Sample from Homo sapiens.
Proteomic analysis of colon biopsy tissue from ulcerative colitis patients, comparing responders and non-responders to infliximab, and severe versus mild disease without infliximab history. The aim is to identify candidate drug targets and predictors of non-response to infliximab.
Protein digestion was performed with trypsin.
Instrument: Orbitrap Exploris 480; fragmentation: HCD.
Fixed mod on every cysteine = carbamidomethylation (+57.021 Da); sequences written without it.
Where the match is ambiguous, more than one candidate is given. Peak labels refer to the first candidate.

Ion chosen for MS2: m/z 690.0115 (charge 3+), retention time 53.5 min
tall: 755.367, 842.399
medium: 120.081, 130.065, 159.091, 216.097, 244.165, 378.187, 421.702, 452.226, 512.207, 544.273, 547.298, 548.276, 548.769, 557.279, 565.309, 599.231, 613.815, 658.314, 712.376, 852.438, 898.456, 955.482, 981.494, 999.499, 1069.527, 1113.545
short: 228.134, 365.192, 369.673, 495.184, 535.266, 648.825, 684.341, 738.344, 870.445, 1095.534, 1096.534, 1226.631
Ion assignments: y8 (755.367); y9 (842.399); y8^2 (378.187); immonium W (159.091); b6 (712.376); y2 (244.165); b9 (1113.545); y7 (658.314); internal-PNGGGE (512.207); b7 (898.456); y10 (955.482); y6 (544.273); y11 (1069.527); b5 (565.309); y9^2 (421.702); immonium F (120.081); b10^2 (613.815); b8-H2O (981.494); b9^2 (557.279); b5-NH3 (548.276); b5-H2O (547.298); internal-TN (216.097); b8 (999.499); b4 (452.226); b9-NH3^2 (548.769); b3 (365.192); y11^2 (535.266); b2 (228.134); b9-H2O iso1 (1096.534); precursor-NH3^3 (684.341); b9-H2O (1095.534); y8-NH3 (738.344); y8-NH3^2 (369.673); b11-NH3^2 (648.825); b10 (1226.631)
Suggested sequence: INHSIFWTNLSPNGGGEPK [99%]
Mass error: -2.3 ppm | Backbone bonds with an ion: 13 of 18 | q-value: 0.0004 | Source protein: Superoxide dismutase [Mn], mitochondrial (SOD2, P04179) | Species: Homo sapiens | Peptide ends: one end was not made by the enzyme | Order not fixed by the main ion series: I1-N2, G14-E17, P18-K19